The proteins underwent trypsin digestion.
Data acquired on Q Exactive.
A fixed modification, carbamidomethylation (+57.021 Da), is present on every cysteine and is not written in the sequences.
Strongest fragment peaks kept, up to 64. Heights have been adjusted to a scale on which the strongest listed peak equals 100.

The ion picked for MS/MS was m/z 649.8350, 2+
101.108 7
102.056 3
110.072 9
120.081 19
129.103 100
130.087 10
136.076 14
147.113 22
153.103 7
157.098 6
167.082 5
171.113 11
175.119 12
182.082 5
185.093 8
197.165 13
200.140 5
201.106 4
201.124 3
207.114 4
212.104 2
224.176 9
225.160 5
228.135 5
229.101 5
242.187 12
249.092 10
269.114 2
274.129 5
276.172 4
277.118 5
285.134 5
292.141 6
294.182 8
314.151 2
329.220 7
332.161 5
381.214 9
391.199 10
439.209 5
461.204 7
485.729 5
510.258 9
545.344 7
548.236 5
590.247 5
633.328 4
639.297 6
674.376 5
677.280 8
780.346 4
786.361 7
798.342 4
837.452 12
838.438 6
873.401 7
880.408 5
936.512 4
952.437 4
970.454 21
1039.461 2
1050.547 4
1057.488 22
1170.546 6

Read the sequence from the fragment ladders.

The precursor sits at m/z 649.8350 with charge 2+, so the neutral mass is 1297.655 Da.

y series read C-terminus first; origin at water plus a proton (19.018):
y1 147.113: +128.095 = K
y2 294.182: +147.069 = F
y3 381.214: +87.032 = S
y4 510.258: +129.044 = E
y5 639.297: +129.039 = E
y6 786.361: +147.064 = F
y7 873.401: +87.040 = S
y8 970.454: +97.053 = P
y9 1057.488: +87.034 = S
Delta (MH+ - last y): 241.17 = possibly K + L/I

b fragments, read from the N-terminus, starting with one proton (1.007):
b2 242.187: +241.180 = possibly K + L/I
b3 329.220: +87.033 = S

That gives [241.180]SPSFEESFK; these steps do not settle the rest.

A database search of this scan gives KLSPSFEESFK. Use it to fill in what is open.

241.180 Da is KL, whose residues add up to 241.179.
The whole peptide comes to 1297.655 Da, against 1297.655 measured.

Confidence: 99%
Peak assignments: {"129.103": "y_1-H2O", "147.113": "y_1", "1057.488": "y_9", "970.454": "y_8", "120.081": "imm. F", "242.187": "b_2", "130.087": "y_1-NH3", "381.214": "y_3", "510.258": "y_4", "224.176": "b_2-H2O", "677.280": "int PSFEES", "294.182": "y_2", "873.401": "y_7", "101.108": "a_1", "329.220": "b_3", "461.204": "int PSFE", "786.361": "y_6", "639.297": "y_5", "225.160": "b_2-NH3", "590.247": "int PSFEE", "332.161": "int PSF", "485.729": "y_8(2+)", "276.172": "y_2-H2O", "952.437": "y_8-H2O", "102.056": "imm. E", "314.151": "int PSF-H2O"}